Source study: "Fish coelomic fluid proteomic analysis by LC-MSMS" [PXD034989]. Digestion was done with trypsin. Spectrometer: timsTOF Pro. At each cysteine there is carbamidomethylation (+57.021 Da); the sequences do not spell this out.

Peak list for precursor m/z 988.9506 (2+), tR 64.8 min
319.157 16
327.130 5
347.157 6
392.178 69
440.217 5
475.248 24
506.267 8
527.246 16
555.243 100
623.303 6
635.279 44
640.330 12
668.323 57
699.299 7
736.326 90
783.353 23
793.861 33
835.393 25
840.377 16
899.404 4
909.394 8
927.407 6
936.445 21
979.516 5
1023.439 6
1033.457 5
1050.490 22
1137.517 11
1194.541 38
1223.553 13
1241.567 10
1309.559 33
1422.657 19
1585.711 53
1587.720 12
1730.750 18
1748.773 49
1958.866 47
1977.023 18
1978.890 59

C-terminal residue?
K (lysine).

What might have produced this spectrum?
DLYYLDGSNTVTCGVDGK
Est. probability: 99%

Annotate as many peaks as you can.
y3 319.16
internal YY 327.13
b3 392.18
internal LYY 440.22
y5 475.25
a4 527.25
b4 555.24
y6 635.28
a5 640.33
b5 668.32
y7 736.33
b6 783.35
y8 835.39
b7 840.38
b8-H2O 909.39
b8 927.41
y9 936.45
b9-H2O 1023.44
y10-NH3 1033.46
y10 1050.49
y11 1137.52
y12 1194.54
b11-H2O 1223.55
b11 1241.57
y13 1309.56
y14 1422.66
y15 1585.71
y16-H2O 1730.75
y16 1748.77

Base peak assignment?
It is b4 at m/z 555.243: the first 4 residues (DLYY), charge 1+.

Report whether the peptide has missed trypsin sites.
Missed sites: 0.

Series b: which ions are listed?
b3, b4, b5, b6, b7, b8 and b11.

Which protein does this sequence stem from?
Regulator of complement activation group 2 protein 1 (TRC1, A0A650FJB3, Oncorhynchus mykiss), residues 247 to 264 (shared; other genes: 1).